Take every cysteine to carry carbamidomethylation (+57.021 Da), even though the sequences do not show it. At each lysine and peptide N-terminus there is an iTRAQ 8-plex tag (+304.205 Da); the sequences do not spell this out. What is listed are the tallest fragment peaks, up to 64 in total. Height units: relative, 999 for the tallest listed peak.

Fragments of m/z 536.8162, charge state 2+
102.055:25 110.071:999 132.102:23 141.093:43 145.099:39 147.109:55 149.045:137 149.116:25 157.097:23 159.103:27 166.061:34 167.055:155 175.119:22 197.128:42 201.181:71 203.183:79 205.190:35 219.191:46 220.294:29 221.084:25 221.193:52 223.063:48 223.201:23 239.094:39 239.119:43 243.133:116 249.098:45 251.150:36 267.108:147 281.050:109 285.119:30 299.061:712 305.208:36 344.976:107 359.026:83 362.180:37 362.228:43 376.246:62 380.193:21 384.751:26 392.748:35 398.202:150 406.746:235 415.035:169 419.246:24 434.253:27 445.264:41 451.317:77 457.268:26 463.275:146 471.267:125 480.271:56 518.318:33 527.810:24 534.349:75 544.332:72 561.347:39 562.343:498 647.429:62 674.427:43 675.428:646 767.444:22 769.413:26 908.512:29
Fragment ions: 110.071 = immonium H; 675.428 = b_4; 562.343 = b_3; 406.746 = b_5 2+; 398.202 = y_3; 267.108 = int(HE); 463.275 = b_2; 471.267 = b_6 2+; 243.133 = y_2-H2O; 534.349 = a_3; 544.332 = b_3-H2O; 647.429 = a_4; 249.098 = int(HE-H2O); 362.228 = b_1; 445.264 = b_2-H2O; 251.150 = int(IH); 305.208 = cleaved tag; 102.055 = immonium E; 527.810 = prec-H2O 2+; 132.102 = y_1; 380.193 = y_3-H2O
ID: GTVIHEL 0.95
Calculated mass: 1071.6231 Da
Error: -4.9 ppm
Matched intensity: 55%
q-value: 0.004
Measured neutral mass: 1071.618 Da

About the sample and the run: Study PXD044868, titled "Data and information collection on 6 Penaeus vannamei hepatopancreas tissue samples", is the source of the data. Origin (species): Penaeus vannamei. Sample conditions: material: hepatopancreas; treatment: white spot syndrome virus infection; time: 12 h post infection. enzyme=trypsin. The instrument used was Q Exactive HF.